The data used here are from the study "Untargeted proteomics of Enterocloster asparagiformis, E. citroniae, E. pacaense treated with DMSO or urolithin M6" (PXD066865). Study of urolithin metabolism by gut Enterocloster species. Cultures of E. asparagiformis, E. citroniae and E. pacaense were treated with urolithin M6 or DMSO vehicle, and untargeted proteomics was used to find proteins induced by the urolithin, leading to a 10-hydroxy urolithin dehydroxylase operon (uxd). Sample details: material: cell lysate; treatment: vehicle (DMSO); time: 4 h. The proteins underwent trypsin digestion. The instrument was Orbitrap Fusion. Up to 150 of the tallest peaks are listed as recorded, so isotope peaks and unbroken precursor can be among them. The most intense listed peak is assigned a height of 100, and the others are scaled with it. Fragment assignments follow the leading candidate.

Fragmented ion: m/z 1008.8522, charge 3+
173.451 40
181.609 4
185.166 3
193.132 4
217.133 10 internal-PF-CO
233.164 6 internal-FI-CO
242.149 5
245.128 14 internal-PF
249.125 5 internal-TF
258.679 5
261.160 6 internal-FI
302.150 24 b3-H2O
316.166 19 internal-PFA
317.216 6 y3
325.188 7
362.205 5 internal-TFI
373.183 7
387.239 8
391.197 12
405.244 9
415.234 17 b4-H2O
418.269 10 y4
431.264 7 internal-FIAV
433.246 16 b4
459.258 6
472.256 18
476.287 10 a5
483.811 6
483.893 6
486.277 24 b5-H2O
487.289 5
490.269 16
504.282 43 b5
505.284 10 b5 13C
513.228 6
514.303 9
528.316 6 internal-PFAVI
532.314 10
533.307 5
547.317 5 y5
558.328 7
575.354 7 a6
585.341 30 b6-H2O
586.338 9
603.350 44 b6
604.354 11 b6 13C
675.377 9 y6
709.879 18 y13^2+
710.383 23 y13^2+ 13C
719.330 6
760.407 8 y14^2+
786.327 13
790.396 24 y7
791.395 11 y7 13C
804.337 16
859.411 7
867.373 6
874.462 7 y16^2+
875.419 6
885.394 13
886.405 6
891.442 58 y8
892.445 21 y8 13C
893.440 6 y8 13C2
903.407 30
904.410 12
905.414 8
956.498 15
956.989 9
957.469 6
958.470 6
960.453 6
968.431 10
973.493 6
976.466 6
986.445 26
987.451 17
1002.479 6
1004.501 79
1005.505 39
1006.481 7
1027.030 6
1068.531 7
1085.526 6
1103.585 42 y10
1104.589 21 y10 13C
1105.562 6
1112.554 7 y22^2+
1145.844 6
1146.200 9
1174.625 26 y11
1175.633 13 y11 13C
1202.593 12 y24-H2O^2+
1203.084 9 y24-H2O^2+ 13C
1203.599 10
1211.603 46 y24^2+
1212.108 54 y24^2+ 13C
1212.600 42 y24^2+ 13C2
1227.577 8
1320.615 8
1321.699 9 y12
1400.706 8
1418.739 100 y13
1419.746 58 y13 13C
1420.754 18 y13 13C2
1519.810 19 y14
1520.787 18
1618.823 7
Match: ATFIAVPTSSGTGSEVTPFAVITDQETGIK
Confidence: confident, 99%
Mods: none
Monoisotopic mass: 3023.5339 Da
Precursor error: +0.3 ppm
Intensity explained: 60%
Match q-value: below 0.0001
Organism: [Clostridium] asparagiforme
Measured neutral mass: 3023.535 Da
Residues the ladder does not order: A1-I4, P7-T8, S9-S14, E15-V16, V21-I22, G28-K30